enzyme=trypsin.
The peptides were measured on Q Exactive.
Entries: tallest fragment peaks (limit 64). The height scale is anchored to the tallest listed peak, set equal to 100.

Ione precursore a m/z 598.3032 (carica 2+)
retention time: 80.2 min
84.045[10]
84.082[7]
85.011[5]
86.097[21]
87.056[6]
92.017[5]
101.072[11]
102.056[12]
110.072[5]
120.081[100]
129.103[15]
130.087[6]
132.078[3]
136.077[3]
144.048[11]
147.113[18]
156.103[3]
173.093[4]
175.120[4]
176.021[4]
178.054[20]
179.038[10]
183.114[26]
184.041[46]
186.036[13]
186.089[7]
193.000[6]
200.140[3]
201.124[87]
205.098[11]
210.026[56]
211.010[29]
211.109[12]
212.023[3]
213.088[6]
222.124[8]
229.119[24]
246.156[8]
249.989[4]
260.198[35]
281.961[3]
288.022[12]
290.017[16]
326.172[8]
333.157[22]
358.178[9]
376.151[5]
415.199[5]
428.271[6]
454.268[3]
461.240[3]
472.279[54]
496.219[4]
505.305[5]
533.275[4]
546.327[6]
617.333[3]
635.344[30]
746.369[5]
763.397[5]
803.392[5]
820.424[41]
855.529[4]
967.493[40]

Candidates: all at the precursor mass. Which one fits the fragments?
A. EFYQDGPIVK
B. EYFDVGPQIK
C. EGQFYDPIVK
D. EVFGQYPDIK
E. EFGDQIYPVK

Answer: D

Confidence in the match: secure, 99%
Annotation:
| m/z | ion |
|---|---|
| 84.045 | imm. E-H2O |
| 84.082 | imm. K-NH3 |
| 86.097 | imm. L/I |
| 101.072 | imm. Q |
| 102.056 | a1 |
| 120.081 | imm. F |
| 129.103 | y1-H2O |
| 130.087 | y1-NH3 |
| 136.077 | imm. Y |
| 147.113 | y1 |
| 186.089 | int. GQ |
| 201.124 | a2 |
| 205.098 | int. FG |
| 211.109 | b2-H2O |
| 213.088 | int. PD |
| 229.119 | b2 |
| 260.198 | y2 |
| 326.172 | int. PDI |
| 333.157 | int. FGQ |
| 358.178 | b3-H2O |
| 376.151 | int. YPD |
| 415.199 | b4-H2O |
| 454.268 | y4-H2O |
| 472.279 | y4 |
| 496.219 | int. FGQY |
| 617.333 | y5-H2O |
| 635.344 | y5 |
| 746.369 | y6-NH3 |
| 763.397 | y6 |
| 803.392 | y7-NH3 |
| 820.424 | y7 |
| 967.493 | y8 |